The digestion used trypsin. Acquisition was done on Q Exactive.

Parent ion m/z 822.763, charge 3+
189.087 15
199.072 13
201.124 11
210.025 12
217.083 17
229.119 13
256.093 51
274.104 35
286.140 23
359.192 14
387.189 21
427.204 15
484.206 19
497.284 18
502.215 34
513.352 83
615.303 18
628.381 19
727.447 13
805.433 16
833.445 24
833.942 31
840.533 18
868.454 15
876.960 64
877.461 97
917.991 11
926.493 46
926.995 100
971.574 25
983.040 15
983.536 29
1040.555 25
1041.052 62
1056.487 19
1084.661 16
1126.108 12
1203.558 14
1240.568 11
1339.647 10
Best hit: DTGLDIVSGGTDNHLMLVDLRPK
Match probability: 0.99
Modifications: none
Monoisotopic mass: 2465.2584 Da
Explained intensity: 82%
Cleavages seen: 13 of 22
Peak labels: a(2) (189.09), b(2)-H2O (199.07), LD-CO internal (201.12), b(2) (217.08), LD internal (229.12), b(3)-H2O (256.09), b(3) (274.10), GLD internal (286.14), a(4) (359.19), b(4) (387.19), b(5)-H2O (484.21), b(5) (502.22), y(4) (513.35), b(6) (615.30), y(5) (628.38), y(6) (727.45), y(15)(2+) (833.45), y(15)(2+)+i (833.94), y(7) (840.53), y(16)-NH3(2+) (868.45), y(16)(2+) (876.96), y(16)(2+)+i (877.46), y(17)(2+) (926.49), y(17)(2+)+i (927.00), y(8) (971.57), y(18)(2+) (983.04), y(18)(2+)+i (983.54), y(19)(2+) (1040.56), y(9) (1084.66)